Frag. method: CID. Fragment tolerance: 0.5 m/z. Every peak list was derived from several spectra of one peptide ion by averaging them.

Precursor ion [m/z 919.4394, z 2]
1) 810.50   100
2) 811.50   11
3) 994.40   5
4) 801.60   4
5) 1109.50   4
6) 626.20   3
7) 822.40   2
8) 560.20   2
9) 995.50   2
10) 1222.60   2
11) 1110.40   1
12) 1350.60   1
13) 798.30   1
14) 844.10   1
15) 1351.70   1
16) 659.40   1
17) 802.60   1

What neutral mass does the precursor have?
Take the m/z, subtract 1.00728, multiply what remains by 2, and you get 1836.864 Da.

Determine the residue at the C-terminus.
Arginine, R.

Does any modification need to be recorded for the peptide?
No.

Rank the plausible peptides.
1. FAPGDQLDGDYVNAVTR - 99%

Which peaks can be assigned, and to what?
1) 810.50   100 [y15++]
2) 811.50   11 [unknown]
3) 994.40   5 [y9+]
4) 801.60   4 [y15-H2O++]
5) 1109.50   4 [y10+]
6) 626.20   3 [unknown]
7) 822.40   2 [y7+]
8) 560.20   2 [y5+]
9) 995.50   2 [y9+ isotope]
10) 1222.60   2 [unknown]
11) 1110.40   1 [y10+ isotope]
12) 1350.60   1 [unknown]
13) 798.30   1 [unknown]
14) 844.10   1 [unknown]
15) 1351.70   1 [unknown]
16) 659.40   1 [y6+]
17) 802.60   1 [unknown]